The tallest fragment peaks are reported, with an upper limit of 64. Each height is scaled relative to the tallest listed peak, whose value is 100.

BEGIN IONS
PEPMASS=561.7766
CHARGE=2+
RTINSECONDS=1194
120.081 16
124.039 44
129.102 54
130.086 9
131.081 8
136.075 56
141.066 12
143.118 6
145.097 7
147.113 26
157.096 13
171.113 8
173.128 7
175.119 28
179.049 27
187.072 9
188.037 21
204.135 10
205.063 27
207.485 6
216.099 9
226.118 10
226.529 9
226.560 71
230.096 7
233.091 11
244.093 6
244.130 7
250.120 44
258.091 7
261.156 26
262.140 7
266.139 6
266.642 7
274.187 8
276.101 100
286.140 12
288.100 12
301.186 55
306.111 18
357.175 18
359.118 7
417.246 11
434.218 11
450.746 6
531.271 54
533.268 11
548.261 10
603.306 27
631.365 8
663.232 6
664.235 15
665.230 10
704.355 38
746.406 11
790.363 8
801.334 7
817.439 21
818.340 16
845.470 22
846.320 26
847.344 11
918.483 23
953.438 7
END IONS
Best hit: GM(ox)TLTGEGVNK
ID confidence: 99%
Molecular formula: C45H79N13O18S
Matched intensity: 29%
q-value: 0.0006
Protein match: Ion-translocating oxidoreductase complex subunit C (rnfC, A0ABX5QUL3)
Residues: 281-291
Taxon: Fervidobacterium changbaicum
Stretches of unproven order: G6-E7, G8-V9
Peak identities: 147.11 (y1), 261.16 (y2), 417.25 (y4), 603.31 (y6), 704.36 (y7), 817.44 (y8), 918.48 (y9), 533.27 (y10(2+)), 205.06 (b2), 306.11 (b3), 129.10 (y1-H2O), 130.09 (y1-NH3), 244.13 (y2-NH3), 450.75 (y9-H2O(2+)), 141.07 (b2-CH4SO), 288.10 (b3-H2O), 244.09 (GEG internal), 286.14 (EGV internal)

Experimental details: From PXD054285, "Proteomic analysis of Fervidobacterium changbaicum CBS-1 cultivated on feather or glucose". The sample was taken from Fervidobacterium changbaicum. Recorded for this sample: strain: CBS-1; genome: CP026721. enzyme=trypsin. Which instrument? Orbitrap Exploris 480.